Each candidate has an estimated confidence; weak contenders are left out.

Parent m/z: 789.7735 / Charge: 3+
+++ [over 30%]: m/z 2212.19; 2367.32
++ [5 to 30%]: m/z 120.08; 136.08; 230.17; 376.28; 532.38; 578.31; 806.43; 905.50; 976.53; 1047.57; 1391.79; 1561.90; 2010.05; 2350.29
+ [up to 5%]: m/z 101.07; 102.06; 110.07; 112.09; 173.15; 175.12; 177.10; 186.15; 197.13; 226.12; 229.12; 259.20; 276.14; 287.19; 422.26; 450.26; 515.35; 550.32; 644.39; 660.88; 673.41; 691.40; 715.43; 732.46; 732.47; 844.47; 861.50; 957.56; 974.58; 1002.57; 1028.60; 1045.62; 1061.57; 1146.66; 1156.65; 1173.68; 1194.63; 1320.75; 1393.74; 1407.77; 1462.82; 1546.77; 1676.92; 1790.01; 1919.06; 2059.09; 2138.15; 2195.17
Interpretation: (+229.16)-GYQLDVAAFQALEAERK(+229.16) (confidence 0.99)
Modifications: a TMT 6/10/11-plex tag on the N-terminus and a TMT 6/10/11-plex tag on K17 | Monoisotopic mass: 2366.3000 Da | Error: -0.6 ppm | Bond coverage: 15 of 16 | Source protein: Serine--tRNA ligase (serS, Q0KDK9) | Organism: Cupriavidus necator | Residues the ladder does not order: A14-E15
Fragment ions:
- y1, 376.28
- y2, 532.38
- y4, 732.46
- y5, 861.50
- y6, 974.58
- y7, 1045.62
- y8, 1173.68
- y9, 1320.75
- y9 2+, 660.88
- y10, 1391.79
- y11, 1462.82
- y12, 1561.90
- y13, 1676.92
- y14, 1790.01
- b1, 287.19
- b2, 450.26
- b3, 578.31
- b4, 691.40
- b5, 806.43
- b6, 905.50
- b7, 976.53
- b8, 1047.57
- b9, 1194.63
- b11, 1393.74
- y2-NH3, 515.35
- y3-NH3, 644.39
- y4-NH3, 715.43
- y5-NH3, 844.47
- y6-NH3, 957.56
- y7-NH3, 1028.60
- y8-NH3, 1156.65
- a1, 259.20
- a2, 422.26
- a3, 550.32
- p, 2367.32
- internal-LD, 229.12
- internal-FQ, 276.14
- imm. Q, 101.07
- imm. E, 102.06
- imm. R-NH3, 112.09
- imm. F, 120.08
- imm. Y, 136.08
- cleaved tag, 230.17

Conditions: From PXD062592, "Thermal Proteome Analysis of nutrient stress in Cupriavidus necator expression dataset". The sample comes from Cupriavidus necator H16. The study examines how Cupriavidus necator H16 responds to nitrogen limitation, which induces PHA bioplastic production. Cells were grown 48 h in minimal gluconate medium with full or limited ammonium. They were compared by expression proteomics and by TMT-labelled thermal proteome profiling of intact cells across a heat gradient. Conditions of this sample: strain: H16; material: cells. The digesting enzyme was trypsin. Recorded on Q Exactive. The peak lists were processed by MaxQuant, which moves fragments of known charge to their 1+ m/z.